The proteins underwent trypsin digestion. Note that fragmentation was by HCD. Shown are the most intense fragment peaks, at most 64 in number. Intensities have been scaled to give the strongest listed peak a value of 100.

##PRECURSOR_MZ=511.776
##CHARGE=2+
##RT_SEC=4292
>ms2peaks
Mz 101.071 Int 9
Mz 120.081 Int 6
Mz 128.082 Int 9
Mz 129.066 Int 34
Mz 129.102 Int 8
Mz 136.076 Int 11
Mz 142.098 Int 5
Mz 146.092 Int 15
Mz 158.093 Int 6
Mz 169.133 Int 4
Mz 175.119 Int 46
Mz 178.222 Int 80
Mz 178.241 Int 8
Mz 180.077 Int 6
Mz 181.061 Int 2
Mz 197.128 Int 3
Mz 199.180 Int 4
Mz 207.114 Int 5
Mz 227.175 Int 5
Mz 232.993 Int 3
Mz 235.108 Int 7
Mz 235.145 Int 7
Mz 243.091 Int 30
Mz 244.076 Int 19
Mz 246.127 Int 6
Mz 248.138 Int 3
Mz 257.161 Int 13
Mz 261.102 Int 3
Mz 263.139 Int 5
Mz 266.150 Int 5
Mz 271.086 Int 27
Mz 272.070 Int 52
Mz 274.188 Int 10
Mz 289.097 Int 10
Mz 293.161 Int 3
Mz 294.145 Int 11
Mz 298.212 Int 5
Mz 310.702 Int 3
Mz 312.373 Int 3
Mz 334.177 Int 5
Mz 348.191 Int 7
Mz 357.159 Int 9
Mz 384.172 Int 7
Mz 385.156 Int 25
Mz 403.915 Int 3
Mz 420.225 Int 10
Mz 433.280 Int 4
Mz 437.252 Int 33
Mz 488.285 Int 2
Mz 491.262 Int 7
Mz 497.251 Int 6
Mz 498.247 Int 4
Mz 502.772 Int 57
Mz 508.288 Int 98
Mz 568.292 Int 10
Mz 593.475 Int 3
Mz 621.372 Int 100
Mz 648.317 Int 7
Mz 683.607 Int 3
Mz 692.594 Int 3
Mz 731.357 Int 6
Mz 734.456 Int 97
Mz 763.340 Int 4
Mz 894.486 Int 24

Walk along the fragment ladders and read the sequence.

A neutral mass of 1021.537 Da follows from the precursor at m/z 511.776 with charge 2+.

y ladder, read from the C-terminal end, beginning with water plus a proton (19.018):
y1 175.119: +156.101 = R
y2 274.188: +99.069 = V
y3 437.252: +163.064 = Y
y4 508.288: +71.036 = A
y5 621.372: +113.084 = L/I
y6 734.456: +113.084 = L/I
y7 894.486: +160.030 = C(+57.02)
Taking the last y ion from MH+ leaves 128.06 = Q

With a calculated mass of 1021.538 Da, QC[Carbamidomethyl]LLAYVR is the matched peptide. Caveat: nothing in these steps tells L from I.

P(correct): 0.99
Peak annotations: 101.07 is a1, 136.08 is Imm-Y, 158.09 is y1-NH3, 175.12 is y1, 199.18 is int(LL-CO), 207.11 is int(AY-CO), 227.18 is int(LL), 235.11 is int(AY), 235.15 is int(YV-CO), 257.16 is y2-NH3, 261.10 is a2, 263.14 is int(YV), 271.09 is b2-H2O, 272.07 is b2-NH3, 274.19 is y2, 289.10 is b2, 298.21 is int(LLA), 334.18 is int(AYV), 348.19 is int(LAY), 384.17 is b3-H2O, 385.16 is b3-NH3, 420.23 is y3-NH3, 437.25 is y3, 491.26 is y4-NH3, 497.25 is b4-H2O, 502.77 is precursor-H2O 2+, 508.29 is y4, 568.29 is b5-H2O, 621.37 is y5, 731.36 is b6-H2O, 734.46 is y6, 894.49 is y7